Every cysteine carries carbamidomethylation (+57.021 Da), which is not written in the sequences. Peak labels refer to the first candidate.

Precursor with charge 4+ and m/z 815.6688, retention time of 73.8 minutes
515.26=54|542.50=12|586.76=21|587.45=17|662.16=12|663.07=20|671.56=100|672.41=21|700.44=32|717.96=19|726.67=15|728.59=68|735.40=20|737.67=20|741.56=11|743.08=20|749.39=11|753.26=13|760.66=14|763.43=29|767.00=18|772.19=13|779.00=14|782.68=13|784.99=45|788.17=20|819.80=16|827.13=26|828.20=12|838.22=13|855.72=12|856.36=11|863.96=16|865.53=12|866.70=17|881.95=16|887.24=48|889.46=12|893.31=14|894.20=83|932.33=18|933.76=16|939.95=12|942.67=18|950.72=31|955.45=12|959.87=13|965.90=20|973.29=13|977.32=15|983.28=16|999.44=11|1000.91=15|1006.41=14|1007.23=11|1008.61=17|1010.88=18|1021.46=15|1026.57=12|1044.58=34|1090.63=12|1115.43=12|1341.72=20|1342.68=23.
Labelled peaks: 515.26 y5, 700.44 y7 +GQ, 1044.58 y10 +DTQ, 1115.43 y11 +A, 1341.72 y13 +PE, 671.56 y13++, 784.99 y15++ +VQ, 894.20 y17++ +MS, 950.72 y18++ +L, 1008.61 b20++, 1026.57 y10-H2O, 741.56 b8-H2O, 887.24 b18-H2O++
Sequence: LFGLGASLLTQASTLMSVQPEADTQGQPSPSK [highly likely, 90%]
Modifications: none | Chemical formula: C141H231N37O49S | Mass error: +0.6 ppm | Explained intensity: 37%

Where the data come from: Species listed for the study: Mus musculus and Rattus norvegicus. Experimental condition: material: brain membrane fraction; treatment: affinity purification with anti-NXPH1; method: Orbitrap Elite, CID top10. Digestion of the proteins employed trypsin. Fragmentation type: CID. Fragments were measured at unit resolution, so match them within 0.5 m/z.